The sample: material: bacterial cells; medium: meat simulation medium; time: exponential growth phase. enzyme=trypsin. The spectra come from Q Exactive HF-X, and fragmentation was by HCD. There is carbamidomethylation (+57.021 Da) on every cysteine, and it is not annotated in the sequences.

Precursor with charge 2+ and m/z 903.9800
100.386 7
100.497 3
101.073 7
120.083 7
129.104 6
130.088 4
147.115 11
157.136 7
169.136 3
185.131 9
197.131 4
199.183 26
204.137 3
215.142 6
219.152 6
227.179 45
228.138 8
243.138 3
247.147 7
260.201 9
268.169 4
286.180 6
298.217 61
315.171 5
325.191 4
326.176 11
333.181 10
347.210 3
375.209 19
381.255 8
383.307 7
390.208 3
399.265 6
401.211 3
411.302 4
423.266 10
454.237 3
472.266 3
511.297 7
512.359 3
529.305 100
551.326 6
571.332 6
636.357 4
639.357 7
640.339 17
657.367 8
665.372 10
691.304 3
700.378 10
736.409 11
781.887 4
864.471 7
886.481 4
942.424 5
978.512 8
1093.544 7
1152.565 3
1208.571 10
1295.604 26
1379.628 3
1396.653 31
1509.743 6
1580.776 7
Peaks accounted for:
147.115	y_1 +K
260.201	y_2 +L
423.266	y_3 +Y
551.326	y_4 +Q
665.372	y_5 +N
736.409	y_6 +A
864.471	y_7 +Q
978.512	y_8 +N
1093.544	y_9 +D
1208.571	y_10 +D
1295.604	y_11 +S
1396.653	y_12 +T
1509.743	y_13 +L
1580.776	y_14 +A
227.179	b_2 +LL
298.217	b_3 +A
411.302	b_4 +L
129.104	y_1-H2O
130.088	y_1-NH3
1379.628	y_12-NH3
781.887	y_14-H2O^2
199.183	a_2
383.307	a_4
157.136	internal LA-CO
185.131	internal LA
197.131	internal LT-H2O
215.142	internal LT
268.169	internal ALT-H2O
286.180	internal ALT
399.265	internal LALT
101.073	Q immonium
Leading candidate: LLALTSDDNQANQYLK
Reliability: 0.99
Molecular formula: C78H127N21O28
Error: +16.3 ppm
Bond coverage: 14 of 15
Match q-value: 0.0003
Observed mass: 1805.945 Da
Stretches of unproven order: none